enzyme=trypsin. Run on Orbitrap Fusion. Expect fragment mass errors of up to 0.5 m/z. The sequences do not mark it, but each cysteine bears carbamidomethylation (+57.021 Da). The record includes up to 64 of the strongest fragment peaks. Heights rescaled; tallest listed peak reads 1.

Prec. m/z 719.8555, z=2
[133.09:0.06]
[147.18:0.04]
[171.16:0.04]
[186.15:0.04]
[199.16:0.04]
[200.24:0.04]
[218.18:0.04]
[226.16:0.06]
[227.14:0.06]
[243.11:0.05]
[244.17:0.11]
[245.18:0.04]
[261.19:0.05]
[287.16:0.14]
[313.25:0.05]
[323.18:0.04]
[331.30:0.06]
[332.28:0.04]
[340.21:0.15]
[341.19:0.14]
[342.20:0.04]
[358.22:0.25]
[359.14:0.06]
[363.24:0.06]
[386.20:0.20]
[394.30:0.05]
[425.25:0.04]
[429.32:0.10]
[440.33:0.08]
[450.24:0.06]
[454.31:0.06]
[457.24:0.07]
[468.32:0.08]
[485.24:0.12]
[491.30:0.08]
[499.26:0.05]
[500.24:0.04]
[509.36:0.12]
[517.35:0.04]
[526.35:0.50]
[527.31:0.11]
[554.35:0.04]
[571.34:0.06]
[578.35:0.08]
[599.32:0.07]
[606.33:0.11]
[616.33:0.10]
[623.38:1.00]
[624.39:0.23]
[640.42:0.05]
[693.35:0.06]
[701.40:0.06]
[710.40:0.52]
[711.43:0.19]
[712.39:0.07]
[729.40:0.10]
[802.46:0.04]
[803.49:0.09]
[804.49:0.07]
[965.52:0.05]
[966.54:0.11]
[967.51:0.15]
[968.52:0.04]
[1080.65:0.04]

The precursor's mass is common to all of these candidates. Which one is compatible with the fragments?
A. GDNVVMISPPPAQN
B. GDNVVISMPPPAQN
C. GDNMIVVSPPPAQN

A, which is GDNVVMISPPPAQN.

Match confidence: secure, 98%
Ions assigned:
623.38: y6
710.40: y7
526.35: y5
358.22: a4
624.39: y6 isotope
386.20: b4
287.16: b3
509.36: y5-17
485.24: b5
527.31: y5 isotope
244.17: y2-17
606.33: y6-17
429.32: y4
729.40: b7
616.33: b6
468.32: b5-17
599.32: b6-17
457.24: a5
133.09: y1
701.40: a7
693.35: y7-17
261.19: y2
243.11: y2-18